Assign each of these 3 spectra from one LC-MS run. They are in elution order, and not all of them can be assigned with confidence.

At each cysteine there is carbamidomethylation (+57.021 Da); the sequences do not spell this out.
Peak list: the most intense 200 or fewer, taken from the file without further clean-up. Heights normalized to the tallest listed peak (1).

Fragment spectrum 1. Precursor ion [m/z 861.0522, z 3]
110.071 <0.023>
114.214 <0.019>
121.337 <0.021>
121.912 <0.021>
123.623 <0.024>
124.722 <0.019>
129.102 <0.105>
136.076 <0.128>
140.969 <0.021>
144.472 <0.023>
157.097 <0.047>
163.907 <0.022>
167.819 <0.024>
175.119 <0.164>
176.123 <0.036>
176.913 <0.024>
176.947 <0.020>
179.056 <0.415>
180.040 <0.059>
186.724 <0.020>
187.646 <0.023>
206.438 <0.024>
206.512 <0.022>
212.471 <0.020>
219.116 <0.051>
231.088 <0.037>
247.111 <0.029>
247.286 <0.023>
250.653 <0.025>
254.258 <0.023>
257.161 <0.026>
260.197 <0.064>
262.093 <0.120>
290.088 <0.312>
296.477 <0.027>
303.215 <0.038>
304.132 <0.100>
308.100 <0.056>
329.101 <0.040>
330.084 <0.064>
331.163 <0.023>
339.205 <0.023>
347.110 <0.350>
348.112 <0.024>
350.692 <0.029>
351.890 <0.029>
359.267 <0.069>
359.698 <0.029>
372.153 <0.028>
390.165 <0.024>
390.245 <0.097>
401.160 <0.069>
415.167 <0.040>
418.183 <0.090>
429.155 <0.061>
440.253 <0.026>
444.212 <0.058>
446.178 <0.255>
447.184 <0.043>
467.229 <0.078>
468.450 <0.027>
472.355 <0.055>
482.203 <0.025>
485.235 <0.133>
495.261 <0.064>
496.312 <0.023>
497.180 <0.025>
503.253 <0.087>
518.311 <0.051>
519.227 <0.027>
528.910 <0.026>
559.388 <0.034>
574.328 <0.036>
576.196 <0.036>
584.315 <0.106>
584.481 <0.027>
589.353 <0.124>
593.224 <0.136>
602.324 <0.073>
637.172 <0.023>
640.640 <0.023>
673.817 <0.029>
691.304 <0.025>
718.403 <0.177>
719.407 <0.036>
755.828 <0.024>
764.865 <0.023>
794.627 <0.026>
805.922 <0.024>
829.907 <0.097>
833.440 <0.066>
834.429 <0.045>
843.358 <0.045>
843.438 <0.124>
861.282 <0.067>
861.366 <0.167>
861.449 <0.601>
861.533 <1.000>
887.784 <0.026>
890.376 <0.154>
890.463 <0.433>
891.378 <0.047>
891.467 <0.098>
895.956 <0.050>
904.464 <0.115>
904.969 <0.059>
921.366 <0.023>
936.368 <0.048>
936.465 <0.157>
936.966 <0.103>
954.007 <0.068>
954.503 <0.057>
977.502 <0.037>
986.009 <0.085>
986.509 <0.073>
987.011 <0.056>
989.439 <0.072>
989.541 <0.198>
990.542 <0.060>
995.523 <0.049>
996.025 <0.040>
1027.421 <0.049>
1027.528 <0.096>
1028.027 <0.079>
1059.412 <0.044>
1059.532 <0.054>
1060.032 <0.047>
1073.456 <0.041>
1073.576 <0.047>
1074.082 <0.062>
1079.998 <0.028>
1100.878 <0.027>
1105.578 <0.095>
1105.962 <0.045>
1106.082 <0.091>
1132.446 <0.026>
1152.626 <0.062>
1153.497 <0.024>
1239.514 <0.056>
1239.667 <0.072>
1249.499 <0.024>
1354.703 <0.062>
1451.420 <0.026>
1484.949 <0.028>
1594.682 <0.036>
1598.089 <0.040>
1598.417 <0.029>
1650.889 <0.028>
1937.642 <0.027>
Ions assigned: [(175.119, "y1"), (303.215, "y2"), (390.245, "y3"), (518.311, "y4"), (589.353, "y5"), (718.403, "y6"), (359.698, "y6²⁺"), (495.261, "y9²⁺"), (1079.998, "y19²⁺"), (250.653, "y4-H2O²⁺"), (350.692, "y6-H2O²⁺"), (110.071, "Imm-H"), (136.076, "Imm-Y"), (176.123, "y1 iso1"), (719.407, "y6 iso1")]
Shortlist:
1. HQ[Deamidated]GVMVGMGQKDCYVGDEAQSKR (0.70)
2. HQGVMVGMGQKDCYVGDEAQSKR via the M+1 peak (0.20)
The 1 Da shift has two readings: isotope or deamidation.

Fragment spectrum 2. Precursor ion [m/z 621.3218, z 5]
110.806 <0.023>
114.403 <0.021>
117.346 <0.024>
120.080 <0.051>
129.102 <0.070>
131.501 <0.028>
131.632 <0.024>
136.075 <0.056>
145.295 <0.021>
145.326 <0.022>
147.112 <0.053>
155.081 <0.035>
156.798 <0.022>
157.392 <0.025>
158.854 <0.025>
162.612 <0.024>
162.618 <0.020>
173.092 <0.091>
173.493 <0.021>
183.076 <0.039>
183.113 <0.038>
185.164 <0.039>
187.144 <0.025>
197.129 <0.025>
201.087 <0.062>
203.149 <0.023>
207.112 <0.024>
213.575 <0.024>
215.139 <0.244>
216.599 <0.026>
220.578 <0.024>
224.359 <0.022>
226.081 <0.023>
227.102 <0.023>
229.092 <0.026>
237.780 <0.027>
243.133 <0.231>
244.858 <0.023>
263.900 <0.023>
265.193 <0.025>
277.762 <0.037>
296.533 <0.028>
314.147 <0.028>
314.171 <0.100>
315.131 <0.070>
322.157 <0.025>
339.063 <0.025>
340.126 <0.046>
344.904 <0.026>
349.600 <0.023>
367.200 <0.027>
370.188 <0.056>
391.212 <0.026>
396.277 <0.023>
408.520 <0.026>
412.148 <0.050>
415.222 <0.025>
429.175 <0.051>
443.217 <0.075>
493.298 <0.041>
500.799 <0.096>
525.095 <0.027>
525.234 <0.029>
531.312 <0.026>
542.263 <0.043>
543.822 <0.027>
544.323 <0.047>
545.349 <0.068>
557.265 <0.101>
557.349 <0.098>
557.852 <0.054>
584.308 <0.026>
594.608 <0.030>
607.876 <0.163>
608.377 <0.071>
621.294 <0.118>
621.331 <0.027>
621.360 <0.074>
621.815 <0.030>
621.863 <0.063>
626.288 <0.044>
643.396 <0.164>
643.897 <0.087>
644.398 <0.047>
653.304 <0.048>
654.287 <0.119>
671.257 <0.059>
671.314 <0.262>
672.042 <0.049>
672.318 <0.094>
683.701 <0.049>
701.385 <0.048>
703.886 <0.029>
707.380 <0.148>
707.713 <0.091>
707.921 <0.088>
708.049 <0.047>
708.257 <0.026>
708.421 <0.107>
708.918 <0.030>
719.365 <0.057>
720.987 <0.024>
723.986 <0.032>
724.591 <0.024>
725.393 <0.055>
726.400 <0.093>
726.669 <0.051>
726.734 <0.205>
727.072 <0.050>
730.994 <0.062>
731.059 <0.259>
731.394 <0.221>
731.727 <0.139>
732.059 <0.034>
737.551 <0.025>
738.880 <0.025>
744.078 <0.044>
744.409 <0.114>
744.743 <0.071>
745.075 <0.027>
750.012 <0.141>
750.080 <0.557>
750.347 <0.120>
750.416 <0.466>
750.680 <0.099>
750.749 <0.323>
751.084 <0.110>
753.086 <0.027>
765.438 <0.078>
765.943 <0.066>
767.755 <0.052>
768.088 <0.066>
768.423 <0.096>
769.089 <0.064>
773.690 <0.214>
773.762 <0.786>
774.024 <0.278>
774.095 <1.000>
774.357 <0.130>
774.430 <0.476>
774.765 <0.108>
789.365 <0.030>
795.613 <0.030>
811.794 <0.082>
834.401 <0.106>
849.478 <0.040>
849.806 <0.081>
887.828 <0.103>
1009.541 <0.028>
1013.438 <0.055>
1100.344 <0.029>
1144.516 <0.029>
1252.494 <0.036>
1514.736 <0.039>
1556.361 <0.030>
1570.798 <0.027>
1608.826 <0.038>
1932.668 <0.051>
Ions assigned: [(147.112, "y1"), (545.349, "y4"), (500.799, "y8²⁺"), (557.349, "y9²⁺"), (607.876, "y10²⁺"), (643.396, "y11²⁺"), (707.921, "y12²⁺"), (765.438, "y13²⁺"), (672.042, "y17³⁺"), (726.400, "y18³⁺"), (750.080, "y19³⁺"), (773.762, "y20³⁺"), (243.133, "b2"), (314.171, "b3"), (443.217, "b4"), (557.265, "b5"), (671.314, "b6"), (129.102, "y1-H2O"), (415.222, "y3-NH3"), (653.304, "b6-H2O"), (654.287, "b6-NH3"), (215.139, "a2"), (621.331, "p⁵⁺"), (136.075, "Imm-Y"), (557.852, "y9²⁺ iso1"), (608.377, "y10²⁺ iso1"), (643.897, "y11²⁺ iso1"), (644.398, "y11²⁺ iso2"), (672.318, "b6 iso1"), (708.421, "y12²⁺ iso1"), (708.918, "y12²⁺ iso2"), (726.734, "y18³⁺ iso1"), (727.072, "y18³⁺ iso2"), (750.416, "y19³⁺ iso1"), (750.749, "y19³⁺ iso2"), (751.084, "y19³⁺ iso3"), (765.943, "y13²⁺ iso1"), (774.095, "y20³⁺ iso1"), (774.430, "y20³⁺ iso2"), (774.765, "y20³⁺ iso3")]
Shortlist:
1. LEAENNLAAYRQEADEATLARLDLERK (0.90)

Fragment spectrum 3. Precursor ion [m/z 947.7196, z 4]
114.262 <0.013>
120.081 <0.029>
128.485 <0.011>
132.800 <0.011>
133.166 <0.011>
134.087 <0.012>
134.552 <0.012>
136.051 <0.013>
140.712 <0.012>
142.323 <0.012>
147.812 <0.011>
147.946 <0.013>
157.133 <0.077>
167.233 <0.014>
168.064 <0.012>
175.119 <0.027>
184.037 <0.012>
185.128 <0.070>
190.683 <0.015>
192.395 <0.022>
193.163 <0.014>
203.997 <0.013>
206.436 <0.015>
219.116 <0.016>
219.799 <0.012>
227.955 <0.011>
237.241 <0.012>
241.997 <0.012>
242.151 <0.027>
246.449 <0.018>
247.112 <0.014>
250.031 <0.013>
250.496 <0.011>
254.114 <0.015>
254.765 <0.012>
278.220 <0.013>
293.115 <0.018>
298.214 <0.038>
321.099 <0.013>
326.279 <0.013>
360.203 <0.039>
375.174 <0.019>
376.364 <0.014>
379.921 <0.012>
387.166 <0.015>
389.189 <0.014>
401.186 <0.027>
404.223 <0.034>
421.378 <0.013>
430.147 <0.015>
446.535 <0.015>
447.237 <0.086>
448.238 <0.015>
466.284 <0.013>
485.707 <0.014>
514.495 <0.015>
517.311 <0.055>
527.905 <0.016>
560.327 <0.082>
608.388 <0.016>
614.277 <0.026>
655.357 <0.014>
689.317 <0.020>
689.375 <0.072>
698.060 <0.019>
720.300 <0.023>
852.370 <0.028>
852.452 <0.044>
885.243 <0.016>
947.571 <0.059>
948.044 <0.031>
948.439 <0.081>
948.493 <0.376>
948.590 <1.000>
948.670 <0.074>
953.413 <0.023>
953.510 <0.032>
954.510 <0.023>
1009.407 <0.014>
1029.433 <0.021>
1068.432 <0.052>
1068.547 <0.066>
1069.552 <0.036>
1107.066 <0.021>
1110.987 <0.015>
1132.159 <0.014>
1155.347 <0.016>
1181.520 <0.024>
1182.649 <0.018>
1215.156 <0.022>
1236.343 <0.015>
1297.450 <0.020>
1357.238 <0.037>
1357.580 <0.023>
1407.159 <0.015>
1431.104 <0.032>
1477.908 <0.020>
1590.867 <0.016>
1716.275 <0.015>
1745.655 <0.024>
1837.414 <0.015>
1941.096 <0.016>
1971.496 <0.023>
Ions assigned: [(175.119, "y1"), (360.203, "y4"), (447.237, "y5"), (560.327, "y6"), (689.375, "y7"), (185.128, "b2"), (298.214, "b3"), (655.357, "b6-NH3"), (157.133, "a2"), (120.081, "Imm-F"), (448.238, "y5 iso1")]
Shortlist:
1. ALLQM[Oxidation]VQQFAVDFEKRIEGSGDQIDTYELSGGAR (0.60)

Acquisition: organism=Homo sapiens. The sample: clinical group: histologically normal; time: adult; material: frontal cortex; extract: basic reversed-phase peptide fractionation; method: basic reversed-phase fractionation, LTQ Orbitrap Elite; fraction: 22. Digestion enzyme: trypsin. Peptides were fragmented with HCD.